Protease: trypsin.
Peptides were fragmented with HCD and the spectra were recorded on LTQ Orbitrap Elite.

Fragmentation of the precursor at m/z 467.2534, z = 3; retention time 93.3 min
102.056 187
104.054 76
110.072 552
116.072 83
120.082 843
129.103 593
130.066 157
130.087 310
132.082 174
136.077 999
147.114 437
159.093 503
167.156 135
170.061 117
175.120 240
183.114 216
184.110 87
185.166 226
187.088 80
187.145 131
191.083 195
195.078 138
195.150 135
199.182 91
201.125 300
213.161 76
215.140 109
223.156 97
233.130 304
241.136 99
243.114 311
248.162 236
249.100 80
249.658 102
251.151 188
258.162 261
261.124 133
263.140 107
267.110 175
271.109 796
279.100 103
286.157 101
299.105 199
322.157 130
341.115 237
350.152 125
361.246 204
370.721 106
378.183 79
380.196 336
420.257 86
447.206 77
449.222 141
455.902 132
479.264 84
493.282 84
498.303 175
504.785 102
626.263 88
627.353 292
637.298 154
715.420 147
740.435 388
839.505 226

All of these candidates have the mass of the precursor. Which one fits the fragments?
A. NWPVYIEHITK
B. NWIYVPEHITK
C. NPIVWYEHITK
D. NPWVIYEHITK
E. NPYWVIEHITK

Chosen: E (NPYWVIEHITK).

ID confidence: very strong
Assignments: 147.11 y1 | 248.16 y2 | 361.25 y3 | 498.30 y4 | 249.66 y4^2 | 627.35 y5 | 740.44 y6 | 370.72 y6^2 | 839.51 y7 | 420.26 y7^2 | 129.10 y1-H2O | 130.09 y1-NH3 | 116.07 y2-NH3^2 | 504.79 y8-NH3^2 | 195.08 b2-NH3 | 184.11 a2 | 380.20 int IEH | 447.21 int PYW | 449.22 int YWV | 479.26 int VIEH | 493.28 int IEHI | 102.06 imm(E) | 110.07 imm(H) | 136.08 imm(Y) | 159.09 imm(W)